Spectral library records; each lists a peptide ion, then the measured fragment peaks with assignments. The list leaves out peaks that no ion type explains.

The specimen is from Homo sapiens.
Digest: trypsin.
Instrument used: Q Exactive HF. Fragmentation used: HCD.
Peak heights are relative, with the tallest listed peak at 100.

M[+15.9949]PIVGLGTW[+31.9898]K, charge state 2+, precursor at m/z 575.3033
147.113 21 y1
159.092 8 imm. W
171.113 5 internal-GL
181.098 53 b2-CH4SO
183.150 26 internal-PI-CO
211.144 18 internal-PI
217.101 11 a2
245.096 39 b2
270.181 5 internal-IVG
294.182 41 b3-CH4SO
310.215 6 internal-PIV
340.169 10 b3-H2O
348.155 39 y2-NH3
358.180 44 b3
359.135 7 internal-GTW[+31.9898]-H2O
365.182 29 y2
377.147 6 internal-GTW[+31.9898]
393.253 6 b4-CH4SO
448.221 4 y3-H2O
466.231 20 y3
505.241 15 y4-H2O
523.253 57 y4
543.304 33 precursor-CH4SO²⁺
563.355 5 b6-CH4SO
618.323 5 y5-H2O
620.381 7 b7-CH4SO
636.336 22 y5
675.344 11 y6-H2O
693.357 100 y6
721.426 7 b8-CH4SO
774.416 12 y7-H2O
792.427 74 y7
905.513 18 y8
1002.562 17 y9
How sure: 90%

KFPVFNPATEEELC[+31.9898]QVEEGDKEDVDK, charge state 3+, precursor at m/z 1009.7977
147.113 36 y1
169.133 50 internal-PV-CO
197.128 61 internal-PV
228.135 13 b4-NH3²⁺
241.082 17 internal-EE-H2O
258.160 14 b2-H2O
259.091 19 internal-EE
262.141 50 y2
276.170 31 b2
344.196 40 internal-FPV
361.209 32 y3
458.239 45 internal-PVFN
476.236 32 y4
582.258 15 y10²⁺
587.263 16 y5-H2O
605.283 28 y5
619.360 16 b5
657.272 31 internal-PATEEE
686.814 46 b12-NH3²⁺
687.308 85 y12-NH3²⁺
695.821 36 y12²⁺
716.375 40 b6-NH3
733.385 65 y6
901.500 23 b8
905.414 71 y8
1002.548 17 b9
1013.409 15 y17²⁺
1016.451 18 y9-H2O
1017.424 18 y9-NH3
1034.459 51 y9
1131.589 22 b10
1145.494 43 y10-H2O
1163.505 100 y10
1244.554 23 y11-H2O
1245.533 17 y11-NH3
1260.612 22 b11
1262.567 42 y11
1372.622 25 b12-NH3
1373.611 50 y12-NH3
1389.674 40 b12
1390.646 70 y12
1502.759 19 b13
1637.758 16 b14
How sure: 90%

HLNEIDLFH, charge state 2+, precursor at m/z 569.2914
156.077 100 y1
201.123 6 internal-ID-CO
215.138 4 internal-EI-CO
223.155 50 a2
225.122 3 internal-EI-H2O
226.082 3 internal-NE-H2O
228.134 5 internal-LN
229.118 4 internal-ID
243.133 2 internal-EI
244.093 13 internal-NE
251.150 41 b2
285.134 8 y2-H2O
303.145 20 y2
347.182 11 b3-H2O
348.168 2 b3-NH3
357.177 10 internal-LNE
416.229 5 y3
466.240 3 a4
472.203 12 internal-NEID
494.235 12 b4
531.253 4 y4
579.325 4 a5
607.324 5 b5
704.333 3 b6-H2O
705.322 3 b6-NH3
722.347 22 b6
835.429 6 b7
How sure: 90%

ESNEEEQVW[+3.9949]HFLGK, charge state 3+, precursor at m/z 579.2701
147.113 26 y1
186.124 25 y2-H2O
187.108 9 y2-NH3
189.087 30 a2
199.072 44 b2-H2O
204.134 100 y2
217.082 14 b2
313.114 30 b3-H2O
317.219 41 y3
369.141 28 internal-EEQ-H2O
387.151 18 internal-EEQ
427.210 12 internal-VW[+3.9949]H
442.157 11 b4-H2O
475.210 18 internal-W[+3.9949]HF
501.269 18 y8-NH3²⁺
565.292 14 y9-H2O²⁺
601.346 55 y5
774.399 19 y6-NH3
791.423 38 y6
890.492 26 y7
1001.525 11 y8-NH3
How sure: 90%